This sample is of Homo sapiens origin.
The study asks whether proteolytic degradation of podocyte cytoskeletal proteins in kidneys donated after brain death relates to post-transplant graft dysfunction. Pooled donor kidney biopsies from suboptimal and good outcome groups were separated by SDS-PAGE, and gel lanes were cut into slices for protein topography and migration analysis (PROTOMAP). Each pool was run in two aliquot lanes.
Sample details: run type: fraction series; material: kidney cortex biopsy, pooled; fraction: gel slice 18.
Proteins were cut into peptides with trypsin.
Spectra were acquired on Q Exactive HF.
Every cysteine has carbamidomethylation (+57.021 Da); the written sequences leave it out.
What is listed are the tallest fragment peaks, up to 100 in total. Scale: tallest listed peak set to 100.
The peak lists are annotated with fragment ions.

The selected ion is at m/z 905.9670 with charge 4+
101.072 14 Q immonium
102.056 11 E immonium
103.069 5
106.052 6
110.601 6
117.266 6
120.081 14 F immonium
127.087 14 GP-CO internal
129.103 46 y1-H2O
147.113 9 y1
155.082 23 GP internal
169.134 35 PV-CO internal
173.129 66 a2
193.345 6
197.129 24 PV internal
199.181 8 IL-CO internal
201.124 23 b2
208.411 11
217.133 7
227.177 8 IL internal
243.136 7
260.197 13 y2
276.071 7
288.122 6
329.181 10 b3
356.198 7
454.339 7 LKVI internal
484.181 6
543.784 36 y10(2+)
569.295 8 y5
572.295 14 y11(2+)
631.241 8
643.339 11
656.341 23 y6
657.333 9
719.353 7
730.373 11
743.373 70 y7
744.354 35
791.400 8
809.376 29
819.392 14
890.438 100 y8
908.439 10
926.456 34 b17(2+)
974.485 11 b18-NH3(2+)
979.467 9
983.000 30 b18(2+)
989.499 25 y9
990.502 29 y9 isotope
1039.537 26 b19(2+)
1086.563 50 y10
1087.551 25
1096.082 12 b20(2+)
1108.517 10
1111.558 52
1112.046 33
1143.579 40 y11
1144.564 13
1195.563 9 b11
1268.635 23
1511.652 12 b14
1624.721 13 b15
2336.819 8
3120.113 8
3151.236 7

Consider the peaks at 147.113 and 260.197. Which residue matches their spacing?
That is a gap of 113.084, so it matches leucine or isoleucine (L/I) (residue mass 113.084).

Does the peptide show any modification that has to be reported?
No reportable modification.

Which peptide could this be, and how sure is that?
SLQSDILHDADSNDLKVIIISAEGPVFSSGHDLK
Estimated confidence: 0.99